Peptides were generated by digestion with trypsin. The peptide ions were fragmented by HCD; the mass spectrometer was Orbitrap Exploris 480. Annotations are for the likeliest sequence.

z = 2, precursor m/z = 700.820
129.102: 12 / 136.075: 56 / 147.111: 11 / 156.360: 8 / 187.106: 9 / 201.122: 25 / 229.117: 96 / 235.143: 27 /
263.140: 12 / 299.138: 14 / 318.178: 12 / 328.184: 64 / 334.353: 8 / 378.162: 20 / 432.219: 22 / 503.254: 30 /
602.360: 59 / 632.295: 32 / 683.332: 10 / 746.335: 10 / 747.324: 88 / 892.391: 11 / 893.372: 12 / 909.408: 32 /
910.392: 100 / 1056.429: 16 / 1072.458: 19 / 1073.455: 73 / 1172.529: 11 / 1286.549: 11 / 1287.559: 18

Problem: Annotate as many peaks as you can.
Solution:
* 129.102 = y1-H2O
* 136.075 = imm. Y
* 147.111 = y1
* 187.106 = y2-NH3
* 201.122 = a2
* 229.117 = b2
* 235.143 = VY-CO internal
* 263.140 = VY internal
* 318.178 = y3
* 328.184 = b3
* 378.162 = DVY internal
* 432.219 = y4
* 503.254 = y5
* 632.295 = y6
* 747.324 = y7
* 892.391 = y8-H2O
* 893.372 = y8-NH3
* 910.392 = y8
* 1056.429 = y9-NH3
* 1073.455 = y9
* 1172.529 = y10
* 1287.559 = y11

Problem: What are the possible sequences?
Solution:
1. IDVYYN(deam)EANNGK | very high

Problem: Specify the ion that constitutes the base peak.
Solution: m/z 910.392, ion y8, the last 8 residues (YNEANNGK), charge 1+.

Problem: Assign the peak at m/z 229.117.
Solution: The m/z 229.117 peak is b2, meaning the first 2 residues (ID), charge 1+.